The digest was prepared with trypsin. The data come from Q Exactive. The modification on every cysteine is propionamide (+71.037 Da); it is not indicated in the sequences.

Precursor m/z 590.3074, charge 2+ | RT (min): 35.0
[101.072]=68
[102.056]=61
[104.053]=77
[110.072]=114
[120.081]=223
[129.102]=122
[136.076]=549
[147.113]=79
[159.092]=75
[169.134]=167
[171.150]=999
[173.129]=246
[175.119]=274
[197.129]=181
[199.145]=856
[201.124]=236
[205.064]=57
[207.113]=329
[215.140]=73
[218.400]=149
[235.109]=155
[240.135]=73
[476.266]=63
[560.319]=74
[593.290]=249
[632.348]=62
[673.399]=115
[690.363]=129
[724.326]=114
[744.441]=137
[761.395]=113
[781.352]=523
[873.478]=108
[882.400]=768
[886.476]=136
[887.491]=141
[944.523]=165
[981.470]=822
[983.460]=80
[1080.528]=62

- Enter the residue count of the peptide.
  The peptide is 11 residues long.

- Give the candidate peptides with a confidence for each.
  VVVTGMGMVMR [99%]

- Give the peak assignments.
  171.150 a2
199.145 b2
981.470 y9
882.400 y8
781.352 y7
175.119 y1
593.290 y5
173.129 internal-VT-CO
201.124 internal-VT
724.326 y6
104.053 imm(M)
1080.528 y10

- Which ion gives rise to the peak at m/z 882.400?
  m/z 882.400: y8, the last 8 residues (TGMGMVMR), charge 1+.